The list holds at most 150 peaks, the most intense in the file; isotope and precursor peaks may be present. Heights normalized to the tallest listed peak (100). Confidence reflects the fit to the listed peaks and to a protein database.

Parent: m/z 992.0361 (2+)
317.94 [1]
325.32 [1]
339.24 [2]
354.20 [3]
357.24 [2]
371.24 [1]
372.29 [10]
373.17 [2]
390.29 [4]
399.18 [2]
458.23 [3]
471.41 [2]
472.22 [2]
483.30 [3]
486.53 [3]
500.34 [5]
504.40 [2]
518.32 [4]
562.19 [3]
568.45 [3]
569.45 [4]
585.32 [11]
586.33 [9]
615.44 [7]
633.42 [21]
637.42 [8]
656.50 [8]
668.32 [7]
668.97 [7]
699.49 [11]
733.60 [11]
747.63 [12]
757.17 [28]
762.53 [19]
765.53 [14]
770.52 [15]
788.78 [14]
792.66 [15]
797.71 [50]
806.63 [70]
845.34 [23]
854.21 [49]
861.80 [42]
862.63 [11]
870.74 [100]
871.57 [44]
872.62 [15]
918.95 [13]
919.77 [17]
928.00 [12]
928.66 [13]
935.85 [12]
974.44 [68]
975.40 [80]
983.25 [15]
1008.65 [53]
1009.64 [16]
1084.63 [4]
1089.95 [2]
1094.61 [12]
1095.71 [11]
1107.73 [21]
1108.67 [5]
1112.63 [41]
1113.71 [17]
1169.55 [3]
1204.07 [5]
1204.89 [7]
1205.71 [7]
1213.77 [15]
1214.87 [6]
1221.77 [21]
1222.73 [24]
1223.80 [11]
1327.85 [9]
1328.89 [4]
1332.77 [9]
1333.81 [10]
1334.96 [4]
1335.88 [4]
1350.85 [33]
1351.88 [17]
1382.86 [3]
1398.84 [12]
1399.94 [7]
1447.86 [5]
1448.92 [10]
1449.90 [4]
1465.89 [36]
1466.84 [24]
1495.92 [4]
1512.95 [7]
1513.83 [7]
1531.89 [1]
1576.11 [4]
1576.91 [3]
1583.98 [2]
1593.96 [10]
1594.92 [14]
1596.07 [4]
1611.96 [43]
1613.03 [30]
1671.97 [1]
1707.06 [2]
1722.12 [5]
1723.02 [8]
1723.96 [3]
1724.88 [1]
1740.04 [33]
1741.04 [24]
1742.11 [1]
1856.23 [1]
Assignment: IYIKDENVHTNANVKPK - 0.99
Mods: none | Calculated monoisotopic mass: 1982.0585 Da | Mass error: -0.4 ppm | Explained intensity: 68% | Bonds covered: 15 of 16 | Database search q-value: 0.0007 | Organism: Staphylococcus aureus | Observed mass: 1982.058 Da | Order taken from the database: P16-K17
Interpreted peaks:
471.41: y4
585.32: y5
656.50: y6
770.52: y7
871.57: y8
1008.65: y9
1107.73: y10
1221.77: y11
1350.85: y12
1465.89: y13
733.60: y13^2
1593.96: y14
797.71: y14^2
854.21: y15^2
935.85: y16^2
390.29: b3
518.32: b4
633.42: b5
762.53: b6
1112.63: b9
1213.77: b10
1327.85: b11
1398.84: b12
1512.95: b13
757.17: b13^2
1611.96: b14
806.63: b14^2
1740.04: b15
870.74: b15^2
568.45: y5-NH3
1332.77: y12-H2O
1333.81: y12-NH3
1447.86: y13-H2O
500.34: b4-H2O
615.44: b5-H2O
1094.61: b9-H2O
1495.92: b13-NH3
1594.92: b14-NH3
1722.12: b15-H2O
1723.02: b15-NH3
1084.63: a9
1583.98: a14
372.29: b3-H2O or y3
983.25: prec-H2O^2
872.62: y8 isotope
1009.64: y9 isotope
1108.67: y10 isotope
1113.71: b9 isotope
1214.87: b10 isotope
1328.89: b11 isotope
1334.96: y12-NH3 isotope
1351.88: y12 isotope
1399.94: b12 isotope
1466.84: y13 isotope
1513.83: b13 isotope
1596.07: b14-NH3 isotope
1613.03: b14 isotope
1723.96: b15-NH3 isotope
1741.04: b15 isotope

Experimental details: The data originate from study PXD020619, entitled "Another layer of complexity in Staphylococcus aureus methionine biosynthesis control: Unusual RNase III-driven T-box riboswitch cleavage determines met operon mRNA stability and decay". This one is from Staphylococcus aureus subsp. aureus str. Newman. Sample conditions: strain: Newman; material: cells; medium: chemically defined medium without methionine; treatment: methionine addition after methionine deprivation; dose: 10 mM methionine. The protease here was trypsin. Fragments were measured at unit resolution, so match them within 0.5 m/z.